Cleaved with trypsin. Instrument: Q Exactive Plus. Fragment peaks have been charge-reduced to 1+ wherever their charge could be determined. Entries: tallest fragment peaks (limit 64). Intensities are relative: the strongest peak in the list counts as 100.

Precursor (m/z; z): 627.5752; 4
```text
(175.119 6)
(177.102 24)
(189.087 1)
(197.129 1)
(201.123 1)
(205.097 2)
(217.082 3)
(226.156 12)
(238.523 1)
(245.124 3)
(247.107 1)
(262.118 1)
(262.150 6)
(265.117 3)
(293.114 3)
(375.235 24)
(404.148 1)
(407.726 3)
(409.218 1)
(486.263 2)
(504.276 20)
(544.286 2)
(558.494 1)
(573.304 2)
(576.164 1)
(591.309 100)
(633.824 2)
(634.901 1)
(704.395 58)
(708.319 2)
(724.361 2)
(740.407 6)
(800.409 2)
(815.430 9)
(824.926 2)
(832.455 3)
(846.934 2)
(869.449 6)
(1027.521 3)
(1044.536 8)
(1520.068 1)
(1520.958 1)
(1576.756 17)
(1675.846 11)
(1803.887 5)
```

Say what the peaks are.
175.119 y1 | 177.102 a2 | 189.087 SE-CO internal | 197.129 PV internal | 201.123 IS internal | 205.097 b2 | 217.082 SE internal | 226.156 PK internal | 245.124 y2-NH3 | 262.118 b3 | 262.150 y2 | 265.117 EY-CO internal | 293.114 EY internal | 375.235 y3 | 407.726 y7-H2O(2+) | 486.263 y4-H2O | 504.276 y4 | 544.286 b6 | 573.304 y5-H2O | 591.309 y5 | 633.824 b13-H2O(2+) | 704.395 y6 | 724.361 b14(2+) | 740.407 b8 | 815.430 y7-NH3 | 832.455 y7 | 869.449 b9 | 1027.521 b11 | 1576.756 b15 | 1675.846 b16 | 1803.887 b17

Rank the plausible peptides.
GFGGPKPVETGKEYEVQISEISR (confidence 99%)

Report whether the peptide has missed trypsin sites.
The sequence shows 1: after K12.

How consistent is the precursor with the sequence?
Using the theoretical m/z of 627.5749, one obtains an error of +0.5 ppm.